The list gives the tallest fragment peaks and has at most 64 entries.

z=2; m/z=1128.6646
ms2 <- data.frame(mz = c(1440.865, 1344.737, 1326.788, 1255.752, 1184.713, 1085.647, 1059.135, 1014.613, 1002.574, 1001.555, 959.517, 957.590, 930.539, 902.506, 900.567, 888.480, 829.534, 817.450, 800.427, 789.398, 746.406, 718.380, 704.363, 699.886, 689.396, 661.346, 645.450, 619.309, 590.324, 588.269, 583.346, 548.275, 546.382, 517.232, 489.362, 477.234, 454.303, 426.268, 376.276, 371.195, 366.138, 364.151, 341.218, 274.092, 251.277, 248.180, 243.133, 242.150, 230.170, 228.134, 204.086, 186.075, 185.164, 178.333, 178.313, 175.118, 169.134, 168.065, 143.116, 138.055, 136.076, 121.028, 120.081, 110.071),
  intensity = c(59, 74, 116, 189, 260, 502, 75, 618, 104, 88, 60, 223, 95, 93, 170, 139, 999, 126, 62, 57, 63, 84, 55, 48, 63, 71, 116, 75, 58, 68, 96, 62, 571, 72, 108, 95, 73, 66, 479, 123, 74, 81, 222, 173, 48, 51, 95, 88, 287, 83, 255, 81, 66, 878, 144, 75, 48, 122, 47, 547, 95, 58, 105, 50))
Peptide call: LVQIEYALAAVAGGAPSVGIK(tmt)
Posterior probability: 99%
Elemental formula: C101[13C]4H175N24[15N]O29
Backbone bonds with an ion: 17 of 20
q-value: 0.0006
Species: Homo sapiens
Residues the ladder does not order: L1-Q3, P16-S17
Ions assigned:
136.08,imm(Y)
185.16,a2
228.13,internal-VQ
230.17,intact tag
242.15,internal-QI
243.13,internal-IE
341.22,b3
364.15,internal-EYA
371.20,internal-QIE
376.28,y1
454.30,b4
477.23,internal-IEYA
489.36,y2
546.38,y3
583.35,b5
645.45,y4
746.41,b6
800.43,b7-NH3
817.45,b7
829.53,y6
900.57,y7
930.54,b8
957.59,y8
1001.56,b9
1014.61,y9
1085.65,y10
1184.71,y11
1255.75,y12
1326.79,y13

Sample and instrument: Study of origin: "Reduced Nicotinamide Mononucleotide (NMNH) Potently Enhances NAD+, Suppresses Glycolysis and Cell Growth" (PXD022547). Species sampled: Homo sapiens. Sample details: material: cultured cells. The peptides result from digestion with trypsin. Spectra were recorded on Orbitrap Fusion Lumos using HCD fragmentation.